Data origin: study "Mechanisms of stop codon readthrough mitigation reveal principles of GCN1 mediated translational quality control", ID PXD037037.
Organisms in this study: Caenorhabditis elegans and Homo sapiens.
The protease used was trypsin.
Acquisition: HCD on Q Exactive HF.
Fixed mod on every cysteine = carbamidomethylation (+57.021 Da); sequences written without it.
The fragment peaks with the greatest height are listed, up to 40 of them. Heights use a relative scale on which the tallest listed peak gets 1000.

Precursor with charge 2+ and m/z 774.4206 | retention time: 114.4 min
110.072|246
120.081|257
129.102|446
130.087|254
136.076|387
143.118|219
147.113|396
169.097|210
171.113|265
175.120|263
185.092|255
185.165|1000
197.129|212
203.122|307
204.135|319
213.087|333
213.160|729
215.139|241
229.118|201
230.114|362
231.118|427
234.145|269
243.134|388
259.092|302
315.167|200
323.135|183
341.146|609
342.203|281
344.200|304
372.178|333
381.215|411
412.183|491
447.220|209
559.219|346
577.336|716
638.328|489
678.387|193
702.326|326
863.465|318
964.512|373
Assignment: VLEQ(+0.98)LTGQTPVFSK
Match confidence: 95%
Modified residues: deamidation on Q4
Chemical formula: C70H114N16O23
Intensity explained: 45%
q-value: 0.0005
Observed mass: 1546.827 Da
Annotation: 120.081 is immonium F, 129.102 is y1-H2O+, 130.087 is y1-NH3+, 147.113 is y1+, 185.165 is a2+, 213.160 is b2+, 234.145 is y2+, 342.203 is b3+, 344.200 is int. PVF, 372.178 is int. LEQ(+0.98), 381.215 is y3+, 577.336 is y5+, 678.387 is y6+, 863.465 is y8+, 964.512 is y9+